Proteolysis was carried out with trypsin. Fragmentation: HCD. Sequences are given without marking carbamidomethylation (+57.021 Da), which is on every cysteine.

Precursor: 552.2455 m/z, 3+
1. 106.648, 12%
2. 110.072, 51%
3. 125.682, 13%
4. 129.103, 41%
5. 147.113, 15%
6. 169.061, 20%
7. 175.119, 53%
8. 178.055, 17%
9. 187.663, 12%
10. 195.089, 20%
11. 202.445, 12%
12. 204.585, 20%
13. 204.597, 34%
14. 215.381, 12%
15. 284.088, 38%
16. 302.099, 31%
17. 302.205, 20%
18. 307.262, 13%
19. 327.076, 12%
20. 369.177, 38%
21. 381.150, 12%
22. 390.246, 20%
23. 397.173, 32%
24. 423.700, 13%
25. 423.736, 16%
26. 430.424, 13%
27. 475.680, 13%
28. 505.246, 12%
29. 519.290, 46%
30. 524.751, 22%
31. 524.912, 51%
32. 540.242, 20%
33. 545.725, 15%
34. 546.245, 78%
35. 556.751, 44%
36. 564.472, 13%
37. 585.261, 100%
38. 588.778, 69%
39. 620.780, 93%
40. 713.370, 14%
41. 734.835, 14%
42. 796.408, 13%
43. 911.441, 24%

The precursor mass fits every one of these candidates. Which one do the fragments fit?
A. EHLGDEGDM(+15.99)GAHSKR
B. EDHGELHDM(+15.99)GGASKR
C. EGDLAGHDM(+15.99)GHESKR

Candidate C, EGDLAGHDM(+15.99)GHESKR.

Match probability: 99%
Peak identities: 585.261 (y10^2) | 620.780 (y11^2) | 546.245 (p-H2O^3) | 588.778 (y11-CH4SO^2) | 175.119 (y1) | 110.072 (imm H) | 519.290 (y4) | 556.751 (y9^2) | 284.088 (b3-H2O) | 397.173 (b4-H2O) | 302.099 (b3) | 524.751 (y9-CH4SO^2) | 390.246 (y3) | 169.061 (b2-H2O) | 195.089 (internal-GH) | 713.370 (y6) | 734.835 (y13^2) | 796.408 (y7-CH4SO) | 381.150 (internal-AGHD)